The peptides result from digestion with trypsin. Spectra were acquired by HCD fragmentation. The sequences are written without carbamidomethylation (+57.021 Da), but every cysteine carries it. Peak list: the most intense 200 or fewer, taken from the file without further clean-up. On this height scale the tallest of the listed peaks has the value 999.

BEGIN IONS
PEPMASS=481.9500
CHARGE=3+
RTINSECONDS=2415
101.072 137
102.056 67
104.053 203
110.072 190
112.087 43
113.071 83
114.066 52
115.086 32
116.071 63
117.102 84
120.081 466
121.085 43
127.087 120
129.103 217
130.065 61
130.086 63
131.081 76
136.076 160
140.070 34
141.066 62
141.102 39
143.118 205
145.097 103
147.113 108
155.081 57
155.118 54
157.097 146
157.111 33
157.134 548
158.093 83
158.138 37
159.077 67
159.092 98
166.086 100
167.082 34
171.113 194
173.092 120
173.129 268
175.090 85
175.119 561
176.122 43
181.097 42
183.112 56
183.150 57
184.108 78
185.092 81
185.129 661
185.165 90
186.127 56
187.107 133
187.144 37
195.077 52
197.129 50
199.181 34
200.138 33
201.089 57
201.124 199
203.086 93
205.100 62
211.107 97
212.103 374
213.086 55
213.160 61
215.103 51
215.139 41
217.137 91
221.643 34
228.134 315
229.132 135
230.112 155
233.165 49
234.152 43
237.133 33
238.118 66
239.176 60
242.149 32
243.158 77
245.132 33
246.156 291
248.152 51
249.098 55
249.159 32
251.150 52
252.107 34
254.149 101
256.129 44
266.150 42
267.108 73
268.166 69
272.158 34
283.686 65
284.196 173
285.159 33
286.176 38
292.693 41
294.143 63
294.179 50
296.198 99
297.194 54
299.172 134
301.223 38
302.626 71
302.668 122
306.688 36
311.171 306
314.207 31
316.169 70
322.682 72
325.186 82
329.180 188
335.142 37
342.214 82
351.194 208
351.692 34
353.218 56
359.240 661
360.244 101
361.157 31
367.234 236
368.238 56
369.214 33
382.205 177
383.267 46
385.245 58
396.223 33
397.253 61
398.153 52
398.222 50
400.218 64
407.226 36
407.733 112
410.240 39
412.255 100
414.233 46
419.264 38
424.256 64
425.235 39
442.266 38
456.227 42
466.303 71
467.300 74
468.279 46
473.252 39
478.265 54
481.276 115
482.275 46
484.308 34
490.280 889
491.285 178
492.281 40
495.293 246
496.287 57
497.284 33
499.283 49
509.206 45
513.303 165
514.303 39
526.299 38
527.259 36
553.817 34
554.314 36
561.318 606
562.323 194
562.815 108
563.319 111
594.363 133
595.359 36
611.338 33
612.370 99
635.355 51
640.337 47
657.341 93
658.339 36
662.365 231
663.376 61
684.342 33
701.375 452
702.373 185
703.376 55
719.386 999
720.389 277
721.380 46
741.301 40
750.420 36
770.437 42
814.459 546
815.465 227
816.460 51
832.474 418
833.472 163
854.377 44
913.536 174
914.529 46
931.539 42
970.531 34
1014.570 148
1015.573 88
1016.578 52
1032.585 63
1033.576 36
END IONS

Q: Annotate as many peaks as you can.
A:
101.072,imm(Q)
104.053,imm(M)
112.087,imm(R-NH3)
131.081,internal GT-CO
141.066,internal GT-H2O
143.118,internal AV-CO
145.097,internal TA-CO
155.081,internal TA-H2O
157.134,a2
158.093,y1-NH3
158.138,a2 M+1
159.077,internal GT
171.113,internal AV
173.092,internal TA
173.129,internal TV-CO
175.090,internal AM-CO
175.119,y1
176.122,y1 M+1
183.112,internal TV-H2O
185.129,b2
185.165,internal VL-CO
200.138,internal VQ-CO
201.124,internal TV
203.086,internal AM
212.103,internal QT-H2O
213.160,internal VL
217.137,internal ML-CO
228.134,internal VQ
229.132,y2-NH3
230.112,internal QT
237.133,y4-NH3++
245.132,internal ML
246.156,y2
254.149,internal LGT-H2O
272.158,internal LGT
284.196,b3
296.198,internal TVL-H2O
299.172,internal AVQ
311.171,internal VQT-H2O
314.207,internal TVL
316.169,internal AML
322.682,y6-H2O++
329.180,internal VQT
342.214,y3-NH3
351.194,y7-H2O++
351.692,y7-H2O++ M+1
359.240,y3
360.244,y3 M+1
400.218,internal AVQT
407.733,y8-H2O++
412.255,b4
442.266,internal QTVL
473.252,y4-NH3
490.280,y4
491.285,y4 M+1
495.293,b5-H2O
513.303,b5
514.303,b5 M+1
561.318,y5
562.323,y5 M+1
594.363,b6-H2O
612.370,b6
662.365,y6
701.375,y7-H2O
702.373,y7-H2O M+1
703.376,y7-H2O M+2
719.386,y7
720.389,y7 M+1
814.459,y8-H2O
815.465,y8-H2O M+1
832.474,y8
833.472,y8 M+1
913.536,y9-H2O
931.539,y9
1014.570,y10-H2O
1015.573,y10-H2O M+1
1016.578,y10-H2O M+2
1032.585,y10

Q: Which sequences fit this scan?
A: LAVQTVLGTAMLAR
Estimated confidence: 0.99

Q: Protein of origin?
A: Pyrroline-5-carboxylate reductase (EmuJ_000233100, A0A087W1J1), residues 222 to 235.

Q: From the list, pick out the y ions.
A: y1, y2, y3, y4, y5, y6, y7, y8, y9 and y10.

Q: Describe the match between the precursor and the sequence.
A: The error is +0.2 ppm, given a calculated m/z of 481.9499.

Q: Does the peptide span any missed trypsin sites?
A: The peptide contains none.